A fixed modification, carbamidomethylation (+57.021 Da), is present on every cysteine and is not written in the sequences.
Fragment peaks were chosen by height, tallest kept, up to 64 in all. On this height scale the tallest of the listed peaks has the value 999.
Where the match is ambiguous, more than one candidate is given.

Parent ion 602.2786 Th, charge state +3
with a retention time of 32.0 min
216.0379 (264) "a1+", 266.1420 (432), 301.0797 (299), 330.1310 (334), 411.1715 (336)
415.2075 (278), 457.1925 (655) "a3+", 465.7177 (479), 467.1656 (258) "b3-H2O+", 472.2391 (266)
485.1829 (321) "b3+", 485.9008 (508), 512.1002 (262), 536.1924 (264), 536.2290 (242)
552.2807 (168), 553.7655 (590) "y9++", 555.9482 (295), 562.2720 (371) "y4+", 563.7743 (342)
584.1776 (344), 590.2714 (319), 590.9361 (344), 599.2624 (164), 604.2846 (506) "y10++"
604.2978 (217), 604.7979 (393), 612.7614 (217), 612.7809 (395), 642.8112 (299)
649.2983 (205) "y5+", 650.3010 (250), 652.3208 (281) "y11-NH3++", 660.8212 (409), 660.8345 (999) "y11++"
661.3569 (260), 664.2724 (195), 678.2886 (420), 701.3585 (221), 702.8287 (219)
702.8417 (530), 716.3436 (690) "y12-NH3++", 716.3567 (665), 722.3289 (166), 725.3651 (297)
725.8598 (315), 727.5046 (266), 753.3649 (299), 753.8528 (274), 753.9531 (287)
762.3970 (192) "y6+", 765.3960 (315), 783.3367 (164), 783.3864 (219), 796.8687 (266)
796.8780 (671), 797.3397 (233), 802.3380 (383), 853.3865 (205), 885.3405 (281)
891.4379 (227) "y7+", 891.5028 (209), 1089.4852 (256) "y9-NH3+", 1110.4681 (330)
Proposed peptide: Y[+79.9663]LQLTQSELSSYHR, firm
Mods: phosphorylation on Y1 | Intensity explained: 27% | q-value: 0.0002 | Protein match: Tetratricopeptide repeat protein 9C (TTC9C, Q8N5M4) | Taxon: Homo sapiens | Observed mass: 1803.814 Da

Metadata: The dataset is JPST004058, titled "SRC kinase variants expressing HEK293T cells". The origin of the sample is Homo sapiens. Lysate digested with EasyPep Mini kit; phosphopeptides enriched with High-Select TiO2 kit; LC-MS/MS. Sample details: strain: HEK293T; material: cell lysate; extract: TiO2 phosphopeptide enrichment. Digest: trypsin.